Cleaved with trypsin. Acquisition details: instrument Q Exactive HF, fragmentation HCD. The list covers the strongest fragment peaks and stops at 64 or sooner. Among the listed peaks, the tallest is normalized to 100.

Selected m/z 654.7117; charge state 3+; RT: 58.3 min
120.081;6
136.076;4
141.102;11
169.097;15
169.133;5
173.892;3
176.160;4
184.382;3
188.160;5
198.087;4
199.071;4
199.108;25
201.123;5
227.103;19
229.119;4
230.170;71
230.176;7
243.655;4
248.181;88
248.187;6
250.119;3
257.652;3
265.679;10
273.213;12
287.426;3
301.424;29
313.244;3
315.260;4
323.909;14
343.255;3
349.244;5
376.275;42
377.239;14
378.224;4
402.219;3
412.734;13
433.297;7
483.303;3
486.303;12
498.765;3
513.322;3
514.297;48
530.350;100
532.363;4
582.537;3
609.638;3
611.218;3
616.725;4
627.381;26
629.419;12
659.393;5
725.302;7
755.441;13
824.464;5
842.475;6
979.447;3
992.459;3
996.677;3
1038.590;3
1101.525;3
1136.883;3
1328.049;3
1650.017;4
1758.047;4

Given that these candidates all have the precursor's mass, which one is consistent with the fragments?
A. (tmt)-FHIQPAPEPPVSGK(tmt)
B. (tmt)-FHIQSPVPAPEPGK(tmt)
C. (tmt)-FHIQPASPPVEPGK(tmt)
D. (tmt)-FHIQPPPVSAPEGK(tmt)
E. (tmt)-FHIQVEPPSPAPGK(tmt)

(tmt)-FHIQSPVPAPEPGK(tmt), choice B. Matched fragment ions of the b and y series: 8 for A, 13 for B, 11 for C, 9 for D and 10 for E.

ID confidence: 99%
Annotated peaks:
ion	m/z
immonium F	120.081
int(PA-CO)	141.102
int(PA)	169.097
int(PE-CO)	199.108
int(PE)	227.103
cleaved tag	230.170
b2++	257.652
y3++	265.679
a1	349.244
y1	376.275
b1	377.239
b4++	378.224
b5-H2O++	412.734
y2	433.297
a2	486.303
y3-NH3	513.322
b2	514.297
y3	530.350
b3	627.381
y4	659.393
b4	755.441
b5-H2O	824.464
b5	842.475
b7	1038.590